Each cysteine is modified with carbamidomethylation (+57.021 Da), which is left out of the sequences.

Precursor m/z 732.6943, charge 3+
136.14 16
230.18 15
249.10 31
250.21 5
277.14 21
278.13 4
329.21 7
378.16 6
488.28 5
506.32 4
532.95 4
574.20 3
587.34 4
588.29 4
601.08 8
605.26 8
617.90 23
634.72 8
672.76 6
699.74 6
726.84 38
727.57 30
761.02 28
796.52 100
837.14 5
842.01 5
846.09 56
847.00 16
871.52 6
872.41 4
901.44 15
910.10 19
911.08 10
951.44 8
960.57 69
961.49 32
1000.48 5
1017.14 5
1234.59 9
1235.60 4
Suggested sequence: YLTQVATGQPHEGSSYSSRK
Estimated probability: 0.99
PTMs: none
Chemical formula: C94H146N28O33
Taxon: Mus musculus
Neutral mass: 2195.061 Da
Order taken from the database: Y1-L2, T7-Q9, P10-H11, G13-K20
Annotation:
Y immonium 136.14
a2 249.10
b2 277.14
b3 378.16
b4-H2O 488.28
b4 506.32
b5-H2O 587.34
b5-NH3 588.29
y17-H2O+++ 601.08
b5 605.26
y11++ 617.90
precursor-H2O+++ 726.84
y14++ 761.02
y15++ 796.52
y16++ 846.09
y8 871.52
y17++ 910.10
y18-H2O++ 951.44
y18++ 960.57
y9 1000.48
y11 1234.59
y11 iso1 1235.60

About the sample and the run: The sample was prepared from Mus musculus. Digestion: trypsin. Fragmentation was carried out by HCD, with Orbitrap Fusion Lumos as the instrument. MS2 resolution: low (0.5 m/z tolerance).